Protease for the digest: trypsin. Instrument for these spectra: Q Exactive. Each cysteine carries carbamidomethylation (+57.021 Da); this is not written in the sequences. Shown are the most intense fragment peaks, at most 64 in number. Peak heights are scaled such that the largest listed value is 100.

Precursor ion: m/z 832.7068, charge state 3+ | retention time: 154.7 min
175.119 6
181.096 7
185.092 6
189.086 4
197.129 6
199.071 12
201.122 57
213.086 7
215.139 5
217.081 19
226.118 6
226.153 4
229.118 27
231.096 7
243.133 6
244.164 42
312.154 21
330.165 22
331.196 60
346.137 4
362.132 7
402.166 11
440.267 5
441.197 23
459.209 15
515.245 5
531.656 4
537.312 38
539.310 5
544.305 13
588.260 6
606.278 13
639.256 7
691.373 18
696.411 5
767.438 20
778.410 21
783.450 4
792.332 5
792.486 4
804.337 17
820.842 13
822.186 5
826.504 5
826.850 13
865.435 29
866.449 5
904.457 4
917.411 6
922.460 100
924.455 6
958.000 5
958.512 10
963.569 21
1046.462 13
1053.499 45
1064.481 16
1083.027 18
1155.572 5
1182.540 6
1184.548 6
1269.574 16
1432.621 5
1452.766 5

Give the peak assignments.
y2 = 244.164 | y3 = 331.196 | y5 = 544.305 | y6 = 691.373 | y7 = 778.410 | y8 = 865.435 | y9 = 922.460 | y10 = 1053.499 | y11 = 1182.540 | y12 = 1269.574 | y13 = 1432.621 | b2 = 229.118 | b3 = 330.165 | b4 = 459.209 | b5 = 606.278 | b9 = 1064.481 | y2-H2O = 226.153 | y9-H2O = 904.457 | b3-H2O = 312.154 | b4-H2O = 441.197 | b5-H2O = 588.260 | b7-H2O = 804.337 | b8-H2O = 917.411 | b9-H2O = 1046.462 | a2 = 201.122 | internal SP = 185.092 | internal SE-CO = 189.086 | internal LT-H2O = 197.129 | internal SE-H2O = 199.071 | internal TE-H2O = 213.086 | internal LT = 215.139 | internal SE = 217.081 | internal TE = 231.096 | internal EL = 243.133

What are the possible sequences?
* DLTEFSELEYSEMGSSFNVSPK, probability 99%

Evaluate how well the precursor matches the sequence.
Error -2.6 ppm vs. calculated m/z 832.7089.

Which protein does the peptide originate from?
Reticulon (RTN4, F6UZQ6, Macaca mulatta), residues 289 to 310; the same sequence is also encoded elsewhere (other genes: 1).

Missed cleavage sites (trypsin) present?
None present.